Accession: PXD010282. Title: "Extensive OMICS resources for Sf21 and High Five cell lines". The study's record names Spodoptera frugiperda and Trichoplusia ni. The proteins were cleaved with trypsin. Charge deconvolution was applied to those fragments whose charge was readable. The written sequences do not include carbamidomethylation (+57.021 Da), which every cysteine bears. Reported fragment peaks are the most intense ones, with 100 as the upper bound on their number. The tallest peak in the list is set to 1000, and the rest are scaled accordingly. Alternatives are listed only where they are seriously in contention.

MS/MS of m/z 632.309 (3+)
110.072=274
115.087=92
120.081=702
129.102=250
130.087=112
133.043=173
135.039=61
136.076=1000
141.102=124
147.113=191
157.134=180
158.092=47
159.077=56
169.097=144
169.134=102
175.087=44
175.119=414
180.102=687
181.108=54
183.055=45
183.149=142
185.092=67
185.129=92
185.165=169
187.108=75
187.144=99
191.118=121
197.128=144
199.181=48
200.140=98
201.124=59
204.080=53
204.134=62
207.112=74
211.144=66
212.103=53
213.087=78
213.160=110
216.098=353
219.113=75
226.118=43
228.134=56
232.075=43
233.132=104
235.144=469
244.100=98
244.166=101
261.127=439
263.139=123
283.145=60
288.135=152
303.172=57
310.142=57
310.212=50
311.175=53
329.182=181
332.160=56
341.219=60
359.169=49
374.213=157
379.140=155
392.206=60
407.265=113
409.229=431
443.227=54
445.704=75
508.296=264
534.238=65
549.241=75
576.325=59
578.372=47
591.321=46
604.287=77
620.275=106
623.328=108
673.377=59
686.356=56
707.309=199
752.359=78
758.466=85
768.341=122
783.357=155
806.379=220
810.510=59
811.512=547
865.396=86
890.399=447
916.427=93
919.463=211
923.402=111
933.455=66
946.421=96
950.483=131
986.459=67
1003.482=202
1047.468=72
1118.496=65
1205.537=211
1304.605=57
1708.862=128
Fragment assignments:
m/z 175.12: y1
m/z 409.23: y3
m/z 508.30: y4
m/z 623.33: y5
m/z 783.36: y6
m/z 946.42: y7
m/z 1047.47: y8
m/z 1118.50: y9
m/z 1205.54: y10
m/z 1304.61: y11
m/z 263.14: b2
m/z 158.09: y1-NH3
m/z 392.21: y3-NH3
m/z 332.16: b3-H2O
m/z 235.14: a2
m/z 329.18: int SQL
m/z 341.22: int QLV
m/z 110.07: imm. H
m/z 133.04: imm. C(cam)
m/z 136.08: imm. Y
What it could be: {"YVSQLVSATYCDVPHR": 0.99}
Elemental formula: C83H127N23O26S
Calculated monoisotopic mass: 1893.9043 Da
Bond coverage: 11 of 15
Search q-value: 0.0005